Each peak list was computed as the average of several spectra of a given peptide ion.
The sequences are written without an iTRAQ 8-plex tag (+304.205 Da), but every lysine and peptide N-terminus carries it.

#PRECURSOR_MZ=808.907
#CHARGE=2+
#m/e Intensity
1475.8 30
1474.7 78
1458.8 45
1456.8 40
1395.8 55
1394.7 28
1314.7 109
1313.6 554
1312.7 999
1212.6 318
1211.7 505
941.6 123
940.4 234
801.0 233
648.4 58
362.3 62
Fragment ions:
648.4,y5
940.4,y7
941.6,y7 iso1
1211.7,y10
1212.6,y10 iso1
Best match: TATVEYETENR, probability 90%
Modifications: only the fixed ones
Molecular formula: C61[13C]7H109N18[15N]O26
Calculated monoisotopic mass: 1615.7996 Da
Matched intensity: 36%
Backbone bonds with an ion: 3 of 10
Organism: Arabidopsis thaliana

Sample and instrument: Taxon: Arabidopsis thaliana. Fragmentation technique: CID. MS2 resolution: low (0.5 m/z tolerance).